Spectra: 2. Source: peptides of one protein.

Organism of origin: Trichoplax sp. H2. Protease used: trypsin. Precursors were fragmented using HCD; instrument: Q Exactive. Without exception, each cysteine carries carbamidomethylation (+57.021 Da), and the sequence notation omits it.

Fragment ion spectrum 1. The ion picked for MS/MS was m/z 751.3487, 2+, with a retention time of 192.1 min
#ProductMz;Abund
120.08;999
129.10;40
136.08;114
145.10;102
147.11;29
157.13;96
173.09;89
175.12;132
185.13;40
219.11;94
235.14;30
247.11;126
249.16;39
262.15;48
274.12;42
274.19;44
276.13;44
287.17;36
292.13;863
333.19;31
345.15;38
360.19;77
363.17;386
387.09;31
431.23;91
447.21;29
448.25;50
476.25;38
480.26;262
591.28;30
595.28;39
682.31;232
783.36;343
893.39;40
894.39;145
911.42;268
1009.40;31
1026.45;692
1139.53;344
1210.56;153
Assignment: SGFALDQTSDFASR (confident)
Annotated peaks: y1 175.12, y2 262.15, y3 333.19, y4 480.26, y5 595.28, y6 682.31, y7 783.36, y8 911.42, y9 1026.45, y10 1139.53, y11 1210.56, b3 292.13, b4 363.17, b5 476.25, b6 591.28, y8-NH3 894.39, y8-H2O^2+ 447.21, b3-H2O 274.12, b4-H2O 345.15, a5 448.25, AL-CO internal 157.13, AL internal 185.13, FA internal 219.11, GFA internal 276.13, F immonium 120.08

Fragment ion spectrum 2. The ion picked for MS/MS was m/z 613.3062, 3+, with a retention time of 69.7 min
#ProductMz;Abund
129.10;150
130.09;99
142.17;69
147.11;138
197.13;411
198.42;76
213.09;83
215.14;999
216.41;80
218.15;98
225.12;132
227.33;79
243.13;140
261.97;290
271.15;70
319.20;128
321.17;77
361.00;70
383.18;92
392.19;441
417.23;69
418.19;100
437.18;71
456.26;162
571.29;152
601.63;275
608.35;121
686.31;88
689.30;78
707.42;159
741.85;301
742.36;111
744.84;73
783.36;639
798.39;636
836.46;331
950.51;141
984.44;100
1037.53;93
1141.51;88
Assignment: ELLNRVENSPDDHTAK (confident)
Annotated peaks: y1 147.11, y2 218.15, y3 319.20, y4 456.26, y5 571.29, y6 686.31, y7 783.36, y7^2+ 392.19, y9 984.44, y13^2+ 741.85, y14^2+ 798.39, b2 243.13, y1-H2O 129.10, y1-NH3 130.09, y7-H2O^2+ 383.18, b2-H2O 225.12, b5-H2O 608.35, b6-H2O 707.42, b7-H2O 836.46, b8-H2O 950.51, b9-H2O 1037.53, a2 215.14, PD internal 213.09, NR internal 271.15

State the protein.
Histidine kinase/HSP90-like ATPase domain-containing protein (TRIADDRAFT_64388, B3SC78, Trichoplax adhaerens).

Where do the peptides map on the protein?
ELLNRVENSPDDHTAK (576-591), SGFALDQTSDFASR (605-618).

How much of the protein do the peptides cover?
covered=30; length=669 residues; coverage=4%